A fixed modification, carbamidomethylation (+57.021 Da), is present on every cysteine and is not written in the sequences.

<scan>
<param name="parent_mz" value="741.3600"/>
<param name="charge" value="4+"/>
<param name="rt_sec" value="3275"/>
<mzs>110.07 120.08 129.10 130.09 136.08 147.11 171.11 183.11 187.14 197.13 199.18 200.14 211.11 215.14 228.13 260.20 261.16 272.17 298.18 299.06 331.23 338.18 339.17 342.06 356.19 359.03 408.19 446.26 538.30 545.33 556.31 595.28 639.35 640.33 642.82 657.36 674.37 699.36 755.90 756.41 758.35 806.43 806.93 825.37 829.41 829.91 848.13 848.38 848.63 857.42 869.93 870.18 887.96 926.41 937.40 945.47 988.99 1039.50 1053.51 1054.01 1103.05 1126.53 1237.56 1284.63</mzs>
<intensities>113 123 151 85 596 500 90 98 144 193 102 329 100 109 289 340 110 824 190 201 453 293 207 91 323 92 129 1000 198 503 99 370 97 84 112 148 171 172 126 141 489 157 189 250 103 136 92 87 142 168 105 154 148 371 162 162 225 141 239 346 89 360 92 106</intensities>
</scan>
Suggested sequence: HTLDQYVESDYTLLYLHHGLTSDNK (very strong, 99%)
Share of listed intensity explained: 34%
Bond coverage: 12 of 24
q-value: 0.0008
Observed mass: 2961.411 Da
Assignments:
110.07 Imm-H
129.10 y1-H2O
130.09 y1-NH3
136.08 Imm-Y
147.11 y1
261.16 y2
595.28 b5
642.82 y11++
699.36 y12++
755.90 y13++
756.41 y13++ 13C
758.35 b6
806.43 y14++
806.93 y14++ 13C
857.42 b7
887.96 y15++
945.47 y16++
988.99 y17++
1053.51 y18++
1054.01 y18++ 13C
1103.05 y19++
1284.63 y11

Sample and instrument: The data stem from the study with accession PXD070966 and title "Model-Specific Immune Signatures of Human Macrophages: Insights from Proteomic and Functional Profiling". In terms of species, the sample is from Homo sapiens. Recorded for this sample: material: PBMC-derived macrophages; treatment: IFN-gamma; dose: 10 ng/mL; time: 48 h; medium: RPMI-1640 with 5% human serum and M-CSF. enzyme=trypsin. Fragmentation: HCD; instrument: Orbitrap Exploris 480.